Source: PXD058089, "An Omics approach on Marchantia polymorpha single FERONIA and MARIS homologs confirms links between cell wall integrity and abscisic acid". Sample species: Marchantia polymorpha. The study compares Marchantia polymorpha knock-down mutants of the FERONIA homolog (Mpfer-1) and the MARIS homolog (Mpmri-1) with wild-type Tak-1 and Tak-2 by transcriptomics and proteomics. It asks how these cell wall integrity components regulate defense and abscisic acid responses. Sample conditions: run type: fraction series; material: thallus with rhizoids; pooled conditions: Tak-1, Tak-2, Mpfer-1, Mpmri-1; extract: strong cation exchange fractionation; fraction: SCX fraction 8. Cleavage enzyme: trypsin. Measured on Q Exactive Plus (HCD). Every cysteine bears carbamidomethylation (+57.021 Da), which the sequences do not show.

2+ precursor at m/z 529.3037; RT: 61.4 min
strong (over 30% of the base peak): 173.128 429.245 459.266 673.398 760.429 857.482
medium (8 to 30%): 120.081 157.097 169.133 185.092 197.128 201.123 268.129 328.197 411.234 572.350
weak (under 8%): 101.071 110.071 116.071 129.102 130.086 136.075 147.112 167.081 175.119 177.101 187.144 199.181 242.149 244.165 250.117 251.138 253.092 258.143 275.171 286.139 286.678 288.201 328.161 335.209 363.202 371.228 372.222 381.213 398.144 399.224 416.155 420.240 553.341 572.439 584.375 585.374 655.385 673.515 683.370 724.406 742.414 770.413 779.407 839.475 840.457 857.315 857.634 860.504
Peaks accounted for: 157.097 is internal PS-CO | 167.081 is internal PS-H2O | 173.128 is a2 | 175.119 is y1 | 185.092 is internal PS | 201.123 is b2 | 268.129 is internal PST-H2O | 286.139 is internal PST | 286.678 is y5²⁺ | 288.201 is y2 | 328.197 is y6-H2O²⁺ | 399.224 is internal LPST | 420.240 is y8-H2O²⁺ | 429.245 is y8²⁺ | 459.266 is y4 | 572.350 is y5 | 655.385 is y6-H2O | 673.398 is y6 | 742.414 is y7-H2O | 760.429 is y7 | 839.475 is y8-H2O | 840.457 is y8-NH3 | 857.482 is y8
Suggested sequence: SLPSTIGNLR - 0.99
Mods: none
Theoretical neutral mass: 1056.5928 Da
Cleavages seen: 7 of 9
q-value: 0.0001
From protein: Uncharacterized protein (AXG93_1335s1320, A0A176W693)
Neutral mass: 1056.593 Da